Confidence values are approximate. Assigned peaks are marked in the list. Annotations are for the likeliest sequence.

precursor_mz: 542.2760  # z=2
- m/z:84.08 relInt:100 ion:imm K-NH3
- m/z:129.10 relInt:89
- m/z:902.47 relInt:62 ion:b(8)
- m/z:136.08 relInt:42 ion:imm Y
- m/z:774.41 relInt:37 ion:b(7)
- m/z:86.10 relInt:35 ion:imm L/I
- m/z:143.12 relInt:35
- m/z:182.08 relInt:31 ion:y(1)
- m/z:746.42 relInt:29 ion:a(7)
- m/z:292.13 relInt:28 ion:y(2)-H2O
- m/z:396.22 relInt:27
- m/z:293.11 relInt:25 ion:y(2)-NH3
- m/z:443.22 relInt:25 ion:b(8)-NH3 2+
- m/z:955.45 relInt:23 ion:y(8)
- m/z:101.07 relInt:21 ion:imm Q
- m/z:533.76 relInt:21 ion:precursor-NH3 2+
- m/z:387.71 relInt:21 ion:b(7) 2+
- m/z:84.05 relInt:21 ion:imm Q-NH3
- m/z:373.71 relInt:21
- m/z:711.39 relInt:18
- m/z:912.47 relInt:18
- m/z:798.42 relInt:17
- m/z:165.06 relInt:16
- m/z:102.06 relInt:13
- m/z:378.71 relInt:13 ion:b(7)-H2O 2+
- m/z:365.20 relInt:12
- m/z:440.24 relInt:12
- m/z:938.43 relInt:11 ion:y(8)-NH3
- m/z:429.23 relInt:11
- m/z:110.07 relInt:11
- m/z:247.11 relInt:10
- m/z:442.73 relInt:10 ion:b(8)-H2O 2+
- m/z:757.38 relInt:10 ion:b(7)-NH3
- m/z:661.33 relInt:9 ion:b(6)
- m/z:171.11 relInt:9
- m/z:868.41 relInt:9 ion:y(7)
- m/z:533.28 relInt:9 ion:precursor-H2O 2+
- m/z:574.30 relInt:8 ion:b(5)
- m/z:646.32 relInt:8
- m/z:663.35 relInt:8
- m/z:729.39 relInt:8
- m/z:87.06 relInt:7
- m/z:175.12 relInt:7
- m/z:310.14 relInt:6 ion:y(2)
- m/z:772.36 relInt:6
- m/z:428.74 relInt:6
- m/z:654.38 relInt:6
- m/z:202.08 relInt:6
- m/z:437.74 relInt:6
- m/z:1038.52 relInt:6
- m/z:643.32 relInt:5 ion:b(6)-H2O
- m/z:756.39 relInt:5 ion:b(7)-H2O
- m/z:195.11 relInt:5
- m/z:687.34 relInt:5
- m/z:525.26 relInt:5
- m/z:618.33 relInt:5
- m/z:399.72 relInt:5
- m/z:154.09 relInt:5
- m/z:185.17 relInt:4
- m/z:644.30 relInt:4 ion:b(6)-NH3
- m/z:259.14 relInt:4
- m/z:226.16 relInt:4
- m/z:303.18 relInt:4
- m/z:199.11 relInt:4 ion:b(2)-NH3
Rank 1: KSSRDSLQY (99%)
Elemental formula: C45H74N14O17
Bonds covered: 6 of 8
Neutral mass: 1082.537 Da

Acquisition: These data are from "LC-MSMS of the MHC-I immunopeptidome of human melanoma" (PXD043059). Taxon: Homo sapiens. The sample: extract: MHC class I immunoprecipitated peptides. The workflow contained no protease digestion step. Measurements were performed with orbitrap as the instrument.